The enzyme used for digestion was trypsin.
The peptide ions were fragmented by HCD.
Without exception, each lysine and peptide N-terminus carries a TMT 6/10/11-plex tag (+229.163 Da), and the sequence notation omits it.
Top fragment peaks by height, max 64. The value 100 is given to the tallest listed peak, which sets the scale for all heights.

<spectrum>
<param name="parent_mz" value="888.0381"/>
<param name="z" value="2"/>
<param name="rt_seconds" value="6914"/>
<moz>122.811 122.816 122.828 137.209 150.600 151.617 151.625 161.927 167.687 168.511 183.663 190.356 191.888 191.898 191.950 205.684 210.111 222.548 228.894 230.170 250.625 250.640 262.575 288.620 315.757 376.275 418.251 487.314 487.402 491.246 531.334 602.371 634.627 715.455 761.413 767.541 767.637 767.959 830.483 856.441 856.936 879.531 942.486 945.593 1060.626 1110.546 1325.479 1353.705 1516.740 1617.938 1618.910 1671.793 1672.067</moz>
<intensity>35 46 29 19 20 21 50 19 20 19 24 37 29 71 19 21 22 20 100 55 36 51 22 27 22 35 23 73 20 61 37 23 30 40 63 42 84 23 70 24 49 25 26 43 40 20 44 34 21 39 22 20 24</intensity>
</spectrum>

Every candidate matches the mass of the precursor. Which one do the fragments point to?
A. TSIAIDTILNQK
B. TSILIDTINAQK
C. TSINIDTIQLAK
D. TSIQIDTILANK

A, which is TSIAIDTILNQK. b and y ions that find a matching peak: 8 for A, 3 for B, 3 for C and 3 for D.

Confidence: 99%
Annotated peaks: 376.275 (y_1 +K), 945.593 (y_6), 1060.626 (y_7 +D), 418.251 (b_2 +TS), 531.334 (b_3 +I), 602.371 (b_4 +A), 715.455 (b_5 +I), 830.483 (b_6 +D), 879.531 (precursor-17^2), 230.170 (tag ion)